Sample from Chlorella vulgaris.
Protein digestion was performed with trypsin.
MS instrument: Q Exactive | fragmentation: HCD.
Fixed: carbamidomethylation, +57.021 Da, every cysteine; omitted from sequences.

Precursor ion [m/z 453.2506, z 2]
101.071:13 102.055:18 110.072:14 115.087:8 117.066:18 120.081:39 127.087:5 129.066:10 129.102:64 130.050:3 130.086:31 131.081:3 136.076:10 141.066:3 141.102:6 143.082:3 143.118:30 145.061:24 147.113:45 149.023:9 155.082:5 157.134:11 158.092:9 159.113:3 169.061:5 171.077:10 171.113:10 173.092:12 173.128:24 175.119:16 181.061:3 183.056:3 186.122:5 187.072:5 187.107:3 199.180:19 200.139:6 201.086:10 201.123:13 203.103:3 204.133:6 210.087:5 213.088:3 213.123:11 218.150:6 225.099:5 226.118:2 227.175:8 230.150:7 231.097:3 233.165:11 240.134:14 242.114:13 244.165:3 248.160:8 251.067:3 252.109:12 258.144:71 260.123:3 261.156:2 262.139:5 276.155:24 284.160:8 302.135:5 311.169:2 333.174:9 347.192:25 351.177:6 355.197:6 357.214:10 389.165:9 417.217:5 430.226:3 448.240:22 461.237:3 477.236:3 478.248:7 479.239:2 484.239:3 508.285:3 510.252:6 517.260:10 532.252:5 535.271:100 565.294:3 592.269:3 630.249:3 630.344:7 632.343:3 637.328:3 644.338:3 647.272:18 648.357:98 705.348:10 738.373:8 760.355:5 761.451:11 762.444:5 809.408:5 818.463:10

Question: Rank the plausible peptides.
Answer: SGLLSTAEK (prob. 99%)

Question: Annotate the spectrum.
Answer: 147.11 y1 | 276.16 y2 | 347.19 y3 | 448.24 y4 | 535.27 y5 | 648.36 y6 | 818.46 y8 | 145.06 b2 | 258.14 b3 | 630.34 b7 | 129.10 y1-H2O | 130.09 y1-NH3 | 430.23 y4-H2O | 517.26 y5-H2O | 240.13 b3-H2O | 117.07 a2 | 230.15 a3 | 143.12 internal-GL-CO | 155.08 internal-TA-H2O | 171.11 internal-GL | 173.09 internal-TA | 173.13 internal-LS-CO | 199.18 internal-LL-CO | 201.09 internal-AE | 201.12 internal-LS | 227.18 internal-LL | 242.11 internal-STA-H2O | 260.12 internal-STA | 302.14 internal-TAE | 389.17 internal-STAE | 102.06 imm. E

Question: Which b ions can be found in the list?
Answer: b2, b3 and b7.

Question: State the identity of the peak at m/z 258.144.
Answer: m/z 258.144 corresponds to b3, i.e. the first 3 residues (SGL), charge 1+.